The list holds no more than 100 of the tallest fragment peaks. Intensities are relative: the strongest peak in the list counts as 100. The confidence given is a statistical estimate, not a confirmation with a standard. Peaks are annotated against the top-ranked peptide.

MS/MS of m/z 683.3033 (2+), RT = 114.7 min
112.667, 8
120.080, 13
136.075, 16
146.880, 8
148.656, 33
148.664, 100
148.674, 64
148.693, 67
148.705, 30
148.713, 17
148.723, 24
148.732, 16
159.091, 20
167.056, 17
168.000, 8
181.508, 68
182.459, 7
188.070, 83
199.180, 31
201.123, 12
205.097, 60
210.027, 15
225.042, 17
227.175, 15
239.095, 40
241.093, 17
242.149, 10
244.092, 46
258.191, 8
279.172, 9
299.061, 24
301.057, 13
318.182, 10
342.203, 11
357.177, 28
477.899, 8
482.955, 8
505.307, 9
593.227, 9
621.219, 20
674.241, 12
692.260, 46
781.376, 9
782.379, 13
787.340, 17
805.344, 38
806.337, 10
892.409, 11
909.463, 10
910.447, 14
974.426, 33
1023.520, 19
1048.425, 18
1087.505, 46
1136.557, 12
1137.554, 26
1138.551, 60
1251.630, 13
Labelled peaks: 205.097 y1+ | 692.260 b6+ | 805.344 b7+ | 621.219 b5+ | 159.091 imm. W | 1048.425 b9+ | 674.241 b6-H2O+ | 318.182 y2+ | 593.227 a5+
Leading candidate: M[Oxidation]TDQEAIQDLW
Confidence in the match: very high, 99%
Modifications: oxidation on M1
Bonds covered: 5 of 10
Protein's organism: Homo sapiens
Precursor neutral mass: 1364.592 Da

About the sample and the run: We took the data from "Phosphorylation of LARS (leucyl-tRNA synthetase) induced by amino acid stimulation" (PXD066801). Sample from Homo sapiens. Conditions of this sample: strain: HEK293T; material: cells; genotype: overexpression of FLAG-tagged LARS; extract: anti-FLAG affinity purification, in-gel digest of LARS band. Digestion was done with trypsin. The mass spectrometer used for acquisition was Orbitrap Eclipse.